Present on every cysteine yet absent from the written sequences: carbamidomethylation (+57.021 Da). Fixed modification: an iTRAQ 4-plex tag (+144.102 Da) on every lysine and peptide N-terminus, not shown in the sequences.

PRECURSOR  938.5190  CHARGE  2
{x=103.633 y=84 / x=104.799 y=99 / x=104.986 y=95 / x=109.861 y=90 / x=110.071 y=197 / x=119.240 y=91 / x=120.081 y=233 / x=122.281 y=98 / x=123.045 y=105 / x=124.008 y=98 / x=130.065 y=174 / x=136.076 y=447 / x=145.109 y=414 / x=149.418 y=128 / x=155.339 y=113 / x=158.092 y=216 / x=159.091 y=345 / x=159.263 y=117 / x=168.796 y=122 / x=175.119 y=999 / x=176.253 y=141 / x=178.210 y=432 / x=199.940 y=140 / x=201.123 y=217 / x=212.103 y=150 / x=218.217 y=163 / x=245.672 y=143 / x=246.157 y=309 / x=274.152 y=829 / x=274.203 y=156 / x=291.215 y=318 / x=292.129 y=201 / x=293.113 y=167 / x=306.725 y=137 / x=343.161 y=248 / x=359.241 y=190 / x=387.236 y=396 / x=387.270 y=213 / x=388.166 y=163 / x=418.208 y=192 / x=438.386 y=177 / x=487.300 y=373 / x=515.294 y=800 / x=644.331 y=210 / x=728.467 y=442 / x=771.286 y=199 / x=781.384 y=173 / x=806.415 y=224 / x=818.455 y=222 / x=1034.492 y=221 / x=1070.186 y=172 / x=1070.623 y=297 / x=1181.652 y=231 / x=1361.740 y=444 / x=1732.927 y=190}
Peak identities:
y(1)	175.12
y(3)	387.27
y(6)	728.47
y(9)	1070.62
y(11)	1361.74
b(1)	274.15
b(2)	387.24
b(3)	515.29
b(5)	806.42
y(1)-NH3	158.09
y(10)-NH3	1181.65
a(1)	246.16
a(2)	359.24
a(3)	487.30
internal-QY	292.13
internal-LND	343.16
imm. Y	136.08
tag ion	145.11
Plausible peptides: {"ELQYQLNDIVELVR": "99%"}
Theoretical neutral mass: 1875.0224 Da | Share of listed intensity explained: 54% | Bond coverage: 7 of 13 | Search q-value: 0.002 | Taxon: Mus musculus

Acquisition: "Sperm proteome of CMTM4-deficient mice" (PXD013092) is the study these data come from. The biological material was derived from Mus musculus. The sample: material: sperm; itraq mix: Cmtm4 knockout and wild type. The sample was digested using trypsin. The instrument used was Q Exactive.